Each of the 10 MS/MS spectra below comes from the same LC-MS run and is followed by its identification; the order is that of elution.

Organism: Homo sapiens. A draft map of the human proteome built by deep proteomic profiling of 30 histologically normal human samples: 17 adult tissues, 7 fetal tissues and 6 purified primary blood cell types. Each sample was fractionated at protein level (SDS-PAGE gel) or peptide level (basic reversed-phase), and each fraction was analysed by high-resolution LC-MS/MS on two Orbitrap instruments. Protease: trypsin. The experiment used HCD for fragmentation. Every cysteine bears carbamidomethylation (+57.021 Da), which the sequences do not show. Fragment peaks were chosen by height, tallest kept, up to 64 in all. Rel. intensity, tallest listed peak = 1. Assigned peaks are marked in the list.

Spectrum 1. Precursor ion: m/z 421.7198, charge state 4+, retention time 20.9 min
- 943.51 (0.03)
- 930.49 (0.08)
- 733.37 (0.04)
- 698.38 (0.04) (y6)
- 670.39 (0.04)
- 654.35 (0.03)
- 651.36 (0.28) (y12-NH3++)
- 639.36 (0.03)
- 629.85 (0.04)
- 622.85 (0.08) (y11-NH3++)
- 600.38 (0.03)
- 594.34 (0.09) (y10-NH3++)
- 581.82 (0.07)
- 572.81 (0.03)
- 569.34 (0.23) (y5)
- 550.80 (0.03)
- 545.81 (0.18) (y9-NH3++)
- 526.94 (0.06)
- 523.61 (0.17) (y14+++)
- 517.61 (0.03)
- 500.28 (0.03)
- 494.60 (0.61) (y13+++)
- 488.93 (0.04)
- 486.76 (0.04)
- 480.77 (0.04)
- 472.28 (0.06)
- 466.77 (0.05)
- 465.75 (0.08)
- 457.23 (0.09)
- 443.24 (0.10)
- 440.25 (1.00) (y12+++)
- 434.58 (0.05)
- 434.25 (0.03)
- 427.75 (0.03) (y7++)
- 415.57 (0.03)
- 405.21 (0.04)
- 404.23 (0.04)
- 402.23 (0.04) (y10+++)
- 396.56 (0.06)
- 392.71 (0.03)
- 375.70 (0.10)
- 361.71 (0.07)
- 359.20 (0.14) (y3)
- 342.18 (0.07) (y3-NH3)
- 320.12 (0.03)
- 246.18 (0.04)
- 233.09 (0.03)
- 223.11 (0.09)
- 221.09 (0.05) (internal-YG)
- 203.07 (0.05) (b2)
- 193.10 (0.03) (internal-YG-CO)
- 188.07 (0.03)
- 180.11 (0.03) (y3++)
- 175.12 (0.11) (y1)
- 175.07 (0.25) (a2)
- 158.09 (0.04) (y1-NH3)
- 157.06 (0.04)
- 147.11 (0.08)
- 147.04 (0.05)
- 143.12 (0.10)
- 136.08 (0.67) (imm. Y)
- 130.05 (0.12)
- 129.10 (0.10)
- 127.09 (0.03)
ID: DSYGGPPRREPLPSR - very strong

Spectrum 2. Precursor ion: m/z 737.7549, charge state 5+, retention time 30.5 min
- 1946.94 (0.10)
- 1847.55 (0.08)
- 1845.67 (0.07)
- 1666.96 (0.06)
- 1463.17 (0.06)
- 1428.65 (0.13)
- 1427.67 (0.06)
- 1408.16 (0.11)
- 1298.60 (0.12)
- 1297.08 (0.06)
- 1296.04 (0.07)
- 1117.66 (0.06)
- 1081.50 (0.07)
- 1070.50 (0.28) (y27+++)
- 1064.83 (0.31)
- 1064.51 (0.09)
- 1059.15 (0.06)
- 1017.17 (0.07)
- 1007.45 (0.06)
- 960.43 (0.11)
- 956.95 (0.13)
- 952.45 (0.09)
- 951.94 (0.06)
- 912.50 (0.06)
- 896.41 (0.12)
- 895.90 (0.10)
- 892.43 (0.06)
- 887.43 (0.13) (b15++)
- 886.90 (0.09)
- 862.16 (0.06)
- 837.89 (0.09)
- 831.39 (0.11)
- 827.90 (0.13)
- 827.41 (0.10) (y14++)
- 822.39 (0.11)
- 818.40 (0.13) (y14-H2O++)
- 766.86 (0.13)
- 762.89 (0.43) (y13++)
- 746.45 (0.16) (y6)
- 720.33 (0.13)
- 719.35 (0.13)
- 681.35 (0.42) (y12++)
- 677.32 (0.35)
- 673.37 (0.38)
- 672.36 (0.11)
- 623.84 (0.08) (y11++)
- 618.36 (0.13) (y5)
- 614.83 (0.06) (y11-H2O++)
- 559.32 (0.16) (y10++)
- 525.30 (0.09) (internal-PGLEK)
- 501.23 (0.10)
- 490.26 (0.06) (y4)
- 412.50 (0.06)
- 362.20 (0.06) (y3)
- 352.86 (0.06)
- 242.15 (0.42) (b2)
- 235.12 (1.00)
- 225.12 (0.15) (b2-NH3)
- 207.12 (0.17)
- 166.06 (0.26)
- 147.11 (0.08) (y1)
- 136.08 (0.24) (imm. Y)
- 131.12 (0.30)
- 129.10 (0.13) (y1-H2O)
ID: LQPHPGLEKKEEEEEEEEYDEGSNLKKQTNK - strong

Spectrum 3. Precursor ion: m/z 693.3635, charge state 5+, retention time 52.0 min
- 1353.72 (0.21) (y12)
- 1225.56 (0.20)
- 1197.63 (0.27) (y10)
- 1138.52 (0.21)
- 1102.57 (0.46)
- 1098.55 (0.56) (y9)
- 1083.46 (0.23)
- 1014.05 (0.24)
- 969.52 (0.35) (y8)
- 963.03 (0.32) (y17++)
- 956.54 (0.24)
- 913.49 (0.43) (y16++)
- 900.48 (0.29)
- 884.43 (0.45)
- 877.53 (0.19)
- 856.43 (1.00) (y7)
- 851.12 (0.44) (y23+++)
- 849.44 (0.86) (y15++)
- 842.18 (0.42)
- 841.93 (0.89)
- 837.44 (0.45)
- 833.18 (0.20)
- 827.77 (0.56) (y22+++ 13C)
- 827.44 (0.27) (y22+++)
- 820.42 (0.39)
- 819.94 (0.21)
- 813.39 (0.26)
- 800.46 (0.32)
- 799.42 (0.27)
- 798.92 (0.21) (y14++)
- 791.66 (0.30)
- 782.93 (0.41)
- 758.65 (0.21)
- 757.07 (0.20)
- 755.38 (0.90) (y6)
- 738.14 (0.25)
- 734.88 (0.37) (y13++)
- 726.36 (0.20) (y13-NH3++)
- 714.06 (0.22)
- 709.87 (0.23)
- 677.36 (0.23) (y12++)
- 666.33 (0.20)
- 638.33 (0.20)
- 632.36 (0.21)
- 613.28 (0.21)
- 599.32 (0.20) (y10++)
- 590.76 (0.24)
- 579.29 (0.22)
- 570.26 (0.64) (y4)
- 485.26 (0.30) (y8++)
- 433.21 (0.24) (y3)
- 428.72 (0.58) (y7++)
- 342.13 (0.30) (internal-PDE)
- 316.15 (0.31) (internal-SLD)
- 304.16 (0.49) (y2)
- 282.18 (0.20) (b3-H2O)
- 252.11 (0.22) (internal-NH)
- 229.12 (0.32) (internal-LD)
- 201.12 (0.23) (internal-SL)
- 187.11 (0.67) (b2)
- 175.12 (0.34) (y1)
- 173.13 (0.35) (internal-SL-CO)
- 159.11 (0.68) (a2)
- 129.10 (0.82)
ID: VSLDVNHFAPDELTVKTKDGVVEITGKHEER - very strong

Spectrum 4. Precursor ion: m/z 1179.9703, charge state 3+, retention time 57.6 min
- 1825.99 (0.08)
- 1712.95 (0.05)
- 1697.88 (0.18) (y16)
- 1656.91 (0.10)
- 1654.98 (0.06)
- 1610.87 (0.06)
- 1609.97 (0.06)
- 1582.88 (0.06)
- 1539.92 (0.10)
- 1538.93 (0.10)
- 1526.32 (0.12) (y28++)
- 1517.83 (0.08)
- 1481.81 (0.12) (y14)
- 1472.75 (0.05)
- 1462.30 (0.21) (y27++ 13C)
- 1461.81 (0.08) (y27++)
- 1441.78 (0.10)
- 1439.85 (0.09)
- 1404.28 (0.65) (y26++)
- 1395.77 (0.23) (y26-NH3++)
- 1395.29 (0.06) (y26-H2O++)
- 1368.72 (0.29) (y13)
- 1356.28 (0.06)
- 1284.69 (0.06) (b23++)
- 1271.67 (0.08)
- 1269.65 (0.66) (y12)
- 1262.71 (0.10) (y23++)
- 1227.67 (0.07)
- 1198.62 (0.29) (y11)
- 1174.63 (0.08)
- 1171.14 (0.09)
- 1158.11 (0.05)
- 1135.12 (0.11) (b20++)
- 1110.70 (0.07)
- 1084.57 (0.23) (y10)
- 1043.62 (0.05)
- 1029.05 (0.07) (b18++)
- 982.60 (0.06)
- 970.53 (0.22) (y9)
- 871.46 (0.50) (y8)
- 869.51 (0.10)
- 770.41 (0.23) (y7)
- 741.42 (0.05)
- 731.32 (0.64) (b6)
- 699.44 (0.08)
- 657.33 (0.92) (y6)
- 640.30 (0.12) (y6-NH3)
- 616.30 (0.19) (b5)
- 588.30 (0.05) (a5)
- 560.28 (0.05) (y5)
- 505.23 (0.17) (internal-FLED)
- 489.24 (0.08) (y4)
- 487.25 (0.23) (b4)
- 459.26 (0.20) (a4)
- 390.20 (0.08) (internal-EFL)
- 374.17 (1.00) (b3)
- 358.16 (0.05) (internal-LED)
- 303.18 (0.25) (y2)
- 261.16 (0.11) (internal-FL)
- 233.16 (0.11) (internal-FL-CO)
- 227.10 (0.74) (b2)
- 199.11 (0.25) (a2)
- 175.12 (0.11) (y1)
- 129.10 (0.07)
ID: PEFLEDPSVLTKDKLKSELVANNVTLPAGEQR - very strong

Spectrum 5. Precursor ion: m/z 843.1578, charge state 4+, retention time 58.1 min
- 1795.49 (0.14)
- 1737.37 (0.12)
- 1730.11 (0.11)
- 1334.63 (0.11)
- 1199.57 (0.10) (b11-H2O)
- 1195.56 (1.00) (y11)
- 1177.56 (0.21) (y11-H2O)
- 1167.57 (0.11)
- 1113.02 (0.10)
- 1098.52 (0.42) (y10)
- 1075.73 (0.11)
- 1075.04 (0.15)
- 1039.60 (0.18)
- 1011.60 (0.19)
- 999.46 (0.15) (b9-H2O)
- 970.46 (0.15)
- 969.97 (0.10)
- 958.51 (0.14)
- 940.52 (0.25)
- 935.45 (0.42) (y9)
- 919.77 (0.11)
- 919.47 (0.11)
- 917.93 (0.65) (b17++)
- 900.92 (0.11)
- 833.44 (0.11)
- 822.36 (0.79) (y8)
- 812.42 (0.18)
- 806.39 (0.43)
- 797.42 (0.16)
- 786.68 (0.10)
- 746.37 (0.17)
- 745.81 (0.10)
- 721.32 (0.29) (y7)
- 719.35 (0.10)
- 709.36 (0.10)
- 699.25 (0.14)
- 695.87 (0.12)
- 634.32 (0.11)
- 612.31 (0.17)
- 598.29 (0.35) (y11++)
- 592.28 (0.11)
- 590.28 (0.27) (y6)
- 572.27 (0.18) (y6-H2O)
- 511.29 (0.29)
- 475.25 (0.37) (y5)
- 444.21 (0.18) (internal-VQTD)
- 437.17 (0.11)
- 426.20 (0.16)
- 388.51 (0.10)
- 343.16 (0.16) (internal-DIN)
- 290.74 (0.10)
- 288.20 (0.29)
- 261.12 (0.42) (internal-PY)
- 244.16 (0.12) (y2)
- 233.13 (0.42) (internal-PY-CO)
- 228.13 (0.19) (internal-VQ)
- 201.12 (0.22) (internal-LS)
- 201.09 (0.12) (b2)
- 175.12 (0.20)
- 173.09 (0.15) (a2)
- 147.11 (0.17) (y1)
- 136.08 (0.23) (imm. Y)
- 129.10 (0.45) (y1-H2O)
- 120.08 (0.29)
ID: EAAEKAKCELSSSVQTDINLPYLTMDSSGPK - strong

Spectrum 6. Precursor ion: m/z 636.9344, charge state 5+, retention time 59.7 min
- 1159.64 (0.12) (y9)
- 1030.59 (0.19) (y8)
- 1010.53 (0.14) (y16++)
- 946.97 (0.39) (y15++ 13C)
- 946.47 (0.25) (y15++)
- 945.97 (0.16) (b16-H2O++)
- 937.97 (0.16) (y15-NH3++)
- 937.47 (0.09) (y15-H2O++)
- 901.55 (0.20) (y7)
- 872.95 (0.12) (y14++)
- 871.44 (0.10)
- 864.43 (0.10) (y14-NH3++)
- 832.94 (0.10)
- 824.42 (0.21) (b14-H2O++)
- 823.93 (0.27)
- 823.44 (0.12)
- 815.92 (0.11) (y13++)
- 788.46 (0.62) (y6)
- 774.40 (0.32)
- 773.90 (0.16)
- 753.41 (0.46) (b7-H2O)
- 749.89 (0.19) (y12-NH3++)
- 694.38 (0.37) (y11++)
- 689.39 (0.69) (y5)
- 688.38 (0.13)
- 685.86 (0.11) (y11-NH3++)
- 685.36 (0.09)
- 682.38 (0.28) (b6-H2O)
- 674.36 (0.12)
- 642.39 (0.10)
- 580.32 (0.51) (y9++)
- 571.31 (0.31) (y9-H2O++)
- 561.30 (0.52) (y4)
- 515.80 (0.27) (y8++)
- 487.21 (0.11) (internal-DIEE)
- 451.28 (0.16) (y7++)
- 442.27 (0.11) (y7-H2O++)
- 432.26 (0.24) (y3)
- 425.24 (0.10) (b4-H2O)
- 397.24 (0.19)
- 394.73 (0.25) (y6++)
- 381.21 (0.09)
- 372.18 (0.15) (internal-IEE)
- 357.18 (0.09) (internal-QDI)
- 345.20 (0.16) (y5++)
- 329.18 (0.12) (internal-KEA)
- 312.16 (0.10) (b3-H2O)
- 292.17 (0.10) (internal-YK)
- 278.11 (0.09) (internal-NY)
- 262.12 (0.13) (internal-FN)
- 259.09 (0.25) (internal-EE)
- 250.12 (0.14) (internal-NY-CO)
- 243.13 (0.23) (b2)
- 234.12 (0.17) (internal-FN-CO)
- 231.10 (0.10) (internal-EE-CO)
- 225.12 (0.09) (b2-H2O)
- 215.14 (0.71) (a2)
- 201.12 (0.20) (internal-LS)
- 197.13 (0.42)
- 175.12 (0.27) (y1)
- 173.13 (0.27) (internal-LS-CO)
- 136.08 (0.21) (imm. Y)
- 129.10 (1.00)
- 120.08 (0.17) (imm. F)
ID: ELSIKEALNYKFNDQDIEEIVKEKER - very strong

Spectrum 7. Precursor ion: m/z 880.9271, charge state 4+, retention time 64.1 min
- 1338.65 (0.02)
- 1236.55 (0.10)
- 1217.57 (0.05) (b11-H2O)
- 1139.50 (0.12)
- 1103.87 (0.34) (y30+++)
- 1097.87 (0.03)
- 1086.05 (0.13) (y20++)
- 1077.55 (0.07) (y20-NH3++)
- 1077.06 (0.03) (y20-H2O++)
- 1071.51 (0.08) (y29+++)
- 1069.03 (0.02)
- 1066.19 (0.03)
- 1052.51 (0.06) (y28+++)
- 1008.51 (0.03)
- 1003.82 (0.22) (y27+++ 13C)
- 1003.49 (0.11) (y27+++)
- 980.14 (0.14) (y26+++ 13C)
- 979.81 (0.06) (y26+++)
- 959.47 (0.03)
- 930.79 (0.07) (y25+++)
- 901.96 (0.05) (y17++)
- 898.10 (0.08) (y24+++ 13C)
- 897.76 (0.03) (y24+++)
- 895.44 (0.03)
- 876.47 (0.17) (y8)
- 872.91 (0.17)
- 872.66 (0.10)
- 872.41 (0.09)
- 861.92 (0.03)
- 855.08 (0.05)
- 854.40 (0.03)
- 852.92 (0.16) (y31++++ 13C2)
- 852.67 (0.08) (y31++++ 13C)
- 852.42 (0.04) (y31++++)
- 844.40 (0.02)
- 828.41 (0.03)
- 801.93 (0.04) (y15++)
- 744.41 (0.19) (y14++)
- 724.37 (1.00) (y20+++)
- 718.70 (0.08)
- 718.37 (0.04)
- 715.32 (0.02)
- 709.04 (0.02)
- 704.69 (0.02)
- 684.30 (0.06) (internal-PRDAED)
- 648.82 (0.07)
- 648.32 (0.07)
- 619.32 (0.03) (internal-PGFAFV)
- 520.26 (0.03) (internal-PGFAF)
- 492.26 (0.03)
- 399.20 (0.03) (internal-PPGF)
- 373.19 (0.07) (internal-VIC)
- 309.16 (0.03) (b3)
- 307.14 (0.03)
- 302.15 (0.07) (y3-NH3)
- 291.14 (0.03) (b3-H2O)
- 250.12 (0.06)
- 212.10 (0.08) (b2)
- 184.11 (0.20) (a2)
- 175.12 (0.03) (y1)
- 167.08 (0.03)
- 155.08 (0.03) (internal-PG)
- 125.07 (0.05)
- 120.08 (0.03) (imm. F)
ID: NPPGFAFVEFEDPRDAEDAVRGLDGKVICGSR - strong

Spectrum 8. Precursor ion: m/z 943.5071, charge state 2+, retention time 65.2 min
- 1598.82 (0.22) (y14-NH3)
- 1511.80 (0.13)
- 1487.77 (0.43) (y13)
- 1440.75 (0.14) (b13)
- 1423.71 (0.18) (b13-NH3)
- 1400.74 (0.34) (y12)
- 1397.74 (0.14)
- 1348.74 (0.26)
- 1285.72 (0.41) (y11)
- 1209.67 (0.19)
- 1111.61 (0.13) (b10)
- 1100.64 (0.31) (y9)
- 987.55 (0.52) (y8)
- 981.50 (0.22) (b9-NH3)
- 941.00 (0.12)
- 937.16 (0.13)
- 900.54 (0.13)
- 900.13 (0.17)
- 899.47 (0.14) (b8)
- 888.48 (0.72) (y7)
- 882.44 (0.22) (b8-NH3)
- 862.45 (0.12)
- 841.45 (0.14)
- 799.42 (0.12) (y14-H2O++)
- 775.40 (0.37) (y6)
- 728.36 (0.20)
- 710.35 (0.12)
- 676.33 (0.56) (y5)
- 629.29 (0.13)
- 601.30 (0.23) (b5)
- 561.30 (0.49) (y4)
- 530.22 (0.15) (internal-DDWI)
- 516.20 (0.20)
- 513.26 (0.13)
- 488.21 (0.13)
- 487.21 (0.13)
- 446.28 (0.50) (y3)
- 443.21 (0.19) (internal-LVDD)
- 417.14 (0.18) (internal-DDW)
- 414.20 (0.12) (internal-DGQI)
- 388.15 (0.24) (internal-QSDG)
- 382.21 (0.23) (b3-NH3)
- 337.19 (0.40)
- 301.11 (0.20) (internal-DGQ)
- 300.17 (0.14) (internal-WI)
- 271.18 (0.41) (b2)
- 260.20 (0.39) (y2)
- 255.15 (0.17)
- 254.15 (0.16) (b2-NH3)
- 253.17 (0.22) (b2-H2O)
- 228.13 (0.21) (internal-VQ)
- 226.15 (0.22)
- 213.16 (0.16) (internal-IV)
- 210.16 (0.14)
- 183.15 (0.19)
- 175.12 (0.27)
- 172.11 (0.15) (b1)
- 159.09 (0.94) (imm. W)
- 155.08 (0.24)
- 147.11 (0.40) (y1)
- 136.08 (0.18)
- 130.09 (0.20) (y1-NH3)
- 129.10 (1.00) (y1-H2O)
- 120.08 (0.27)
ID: (+43.01)-KVQSDGQIVLVDDWIK - very strong

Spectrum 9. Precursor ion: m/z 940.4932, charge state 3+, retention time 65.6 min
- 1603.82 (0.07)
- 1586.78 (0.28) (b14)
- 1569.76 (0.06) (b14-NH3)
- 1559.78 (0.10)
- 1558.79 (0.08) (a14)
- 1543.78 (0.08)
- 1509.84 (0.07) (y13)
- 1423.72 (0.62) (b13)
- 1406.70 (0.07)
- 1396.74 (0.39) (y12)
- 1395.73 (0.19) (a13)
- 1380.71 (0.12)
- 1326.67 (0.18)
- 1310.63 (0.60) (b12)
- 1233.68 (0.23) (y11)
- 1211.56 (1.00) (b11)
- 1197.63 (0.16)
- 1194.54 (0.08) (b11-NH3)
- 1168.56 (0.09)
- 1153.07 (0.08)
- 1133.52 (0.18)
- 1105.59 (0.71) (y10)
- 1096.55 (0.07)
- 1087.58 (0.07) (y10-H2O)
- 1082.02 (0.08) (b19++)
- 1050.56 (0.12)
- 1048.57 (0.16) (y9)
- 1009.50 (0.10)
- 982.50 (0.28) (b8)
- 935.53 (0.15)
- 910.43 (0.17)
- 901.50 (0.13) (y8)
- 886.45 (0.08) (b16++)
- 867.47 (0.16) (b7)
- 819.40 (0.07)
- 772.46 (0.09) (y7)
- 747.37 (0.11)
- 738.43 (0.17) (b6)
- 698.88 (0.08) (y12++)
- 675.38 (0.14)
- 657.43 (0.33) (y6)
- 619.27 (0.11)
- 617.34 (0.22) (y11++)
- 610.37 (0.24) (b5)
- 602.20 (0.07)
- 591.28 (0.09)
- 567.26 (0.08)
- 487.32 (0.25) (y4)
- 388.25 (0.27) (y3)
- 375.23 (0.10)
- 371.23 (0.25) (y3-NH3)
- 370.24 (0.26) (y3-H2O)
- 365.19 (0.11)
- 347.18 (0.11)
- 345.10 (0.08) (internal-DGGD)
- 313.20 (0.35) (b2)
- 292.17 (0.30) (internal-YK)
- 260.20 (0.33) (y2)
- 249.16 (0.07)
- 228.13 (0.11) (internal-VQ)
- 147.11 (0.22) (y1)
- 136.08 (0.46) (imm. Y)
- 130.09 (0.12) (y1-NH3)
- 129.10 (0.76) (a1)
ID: (+43.01)-IRPTVQEDGGDVIYKGFEDGIVQLK - very strong

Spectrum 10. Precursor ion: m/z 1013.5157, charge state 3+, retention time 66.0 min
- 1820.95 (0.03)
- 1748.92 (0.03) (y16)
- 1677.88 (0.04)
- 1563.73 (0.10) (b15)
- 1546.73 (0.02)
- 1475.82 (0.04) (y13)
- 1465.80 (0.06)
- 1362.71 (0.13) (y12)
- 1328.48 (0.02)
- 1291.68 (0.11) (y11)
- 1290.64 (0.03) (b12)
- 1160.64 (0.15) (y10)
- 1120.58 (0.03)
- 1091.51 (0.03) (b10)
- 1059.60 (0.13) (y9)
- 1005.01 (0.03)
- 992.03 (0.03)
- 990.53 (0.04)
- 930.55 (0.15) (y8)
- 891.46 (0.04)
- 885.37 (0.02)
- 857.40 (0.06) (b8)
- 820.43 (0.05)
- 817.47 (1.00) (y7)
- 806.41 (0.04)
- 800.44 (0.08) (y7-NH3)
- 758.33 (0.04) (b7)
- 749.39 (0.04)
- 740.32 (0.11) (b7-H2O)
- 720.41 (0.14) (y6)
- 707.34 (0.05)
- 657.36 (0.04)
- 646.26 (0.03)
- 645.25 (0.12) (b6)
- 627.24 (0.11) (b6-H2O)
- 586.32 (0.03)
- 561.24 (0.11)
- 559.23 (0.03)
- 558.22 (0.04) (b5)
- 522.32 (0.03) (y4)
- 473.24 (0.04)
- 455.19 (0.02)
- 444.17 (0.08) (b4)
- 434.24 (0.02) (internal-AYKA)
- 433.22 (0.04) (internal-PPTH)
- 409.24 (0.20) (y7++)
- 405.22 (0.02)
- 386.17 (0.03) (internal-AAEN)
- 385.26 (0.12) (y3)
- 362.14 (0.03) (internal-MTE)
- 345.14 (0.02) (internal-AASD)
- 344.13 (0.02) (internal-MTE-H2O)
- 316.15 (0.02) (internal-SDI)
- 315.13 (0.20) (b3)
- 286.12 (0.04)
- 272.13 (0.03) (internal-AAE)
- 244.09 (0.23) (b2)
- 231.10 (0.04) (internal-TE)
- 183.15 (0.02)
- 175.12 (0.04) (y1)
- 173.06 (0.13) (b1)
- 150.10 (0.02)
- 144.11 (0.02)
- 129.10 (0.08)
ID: (+43.01)-EAAENSLVAYKAASDIAMTELPPTHPIR - very strong